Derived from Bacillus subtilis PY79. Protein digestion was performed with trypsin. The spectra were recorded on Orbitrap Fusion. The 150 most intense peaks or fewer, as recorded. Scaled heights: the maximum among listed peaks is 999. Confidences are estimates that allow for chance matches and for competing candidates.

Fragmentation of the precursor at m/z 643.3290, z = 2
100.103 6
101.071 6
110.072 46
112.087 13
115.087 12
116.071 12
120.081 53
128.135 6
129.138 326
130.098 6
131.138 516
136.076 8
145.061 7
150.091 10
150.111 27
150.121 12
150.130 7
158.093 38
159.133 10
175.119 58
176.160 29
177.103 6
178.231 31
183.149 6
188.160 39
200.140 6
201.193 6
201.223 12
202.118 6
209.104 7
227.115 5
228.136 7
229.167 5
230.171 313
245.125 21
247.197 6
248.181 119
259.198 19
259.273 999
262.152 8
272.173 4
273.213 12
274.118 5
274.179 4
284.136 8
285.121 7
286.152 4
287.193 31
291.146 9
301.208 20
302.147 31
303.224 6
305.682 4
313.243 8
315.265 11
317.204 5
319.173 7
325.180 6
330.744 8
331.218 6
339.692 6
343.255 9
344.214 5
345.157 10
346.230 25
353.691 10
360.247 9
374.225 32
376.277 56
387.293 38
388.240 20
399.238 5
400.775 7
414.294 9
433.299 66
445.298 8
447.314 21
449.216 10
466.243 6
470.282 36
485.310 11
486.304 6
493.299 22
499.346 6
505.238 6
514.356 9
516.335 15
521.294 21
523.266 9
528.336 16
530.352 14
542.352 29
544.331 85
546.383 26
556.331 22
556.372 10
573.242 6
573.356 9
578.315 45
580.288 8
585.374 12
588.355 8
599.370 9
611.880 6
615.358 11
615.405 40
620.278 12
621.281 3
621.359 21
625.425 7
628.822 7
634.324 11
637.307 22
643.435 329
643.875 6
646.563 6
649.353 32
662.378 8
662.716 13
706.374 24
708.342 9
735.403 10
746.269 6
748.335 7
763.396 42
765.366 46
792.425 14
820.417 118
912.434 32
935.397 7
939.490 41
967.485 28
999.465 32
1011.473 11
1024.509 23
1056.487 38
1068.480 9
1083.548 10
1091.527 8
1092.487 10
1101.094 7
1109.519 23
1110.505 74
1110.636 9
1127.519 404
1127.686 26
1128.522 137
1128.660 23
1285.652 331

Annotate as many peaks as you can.
131.138: reporter; 1285.652: precursor; 129.138: reporter; 230.171: intact tag; 820.417: b8; 175.119: y1; 120.081: imm(F); 765.366: y9; 578.315: b4; 763.396: b7; 939.490: a9; 158.093: y1-NH3; 649.353: b5; 999.465: y11; 374.225: b2; 912.434: y10; 302.147: y3-NH3; 287.193: b1; 967.485: b9; 346.230: a2; 706.374: b6; 1024.509: b10; 493.299: a3; 637.307: y7; 621.359: a5; 245.125: y2-NH3; 521.294: b3; 259.198: a1; 792.425: a8; 112.087: imm(R-NH3); 620.278: y7-NH3; 634.324: precursor-H2O++; 735.403: a7; 449.216: y4-NH3; 523.266: y5; 708.342: y8; 262.152: y2; 580.288: y6; 748.335: y9-NH3; 319.173: y3; 128.135: reporter; 466.243: y4; 621.281: y7-NH3 iso1

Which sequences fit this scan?
(tmt)-GSFGAGGGFGSR
Reliability: almost certain
Not ruled out: none in contention

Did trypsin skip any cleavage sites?
Count: 0.

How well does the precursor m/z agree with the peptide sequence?
We calculate m/z 643.3280, so the error is +1.6 ppm.

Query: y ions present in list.
y1, y2, y3, y4, y5, y6, y7, y8, y9, y10 and y11.

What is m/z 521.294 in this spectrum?
m/z 521.294 is labelled b3, which refers to the first 3 residues (GSF), charge 1+.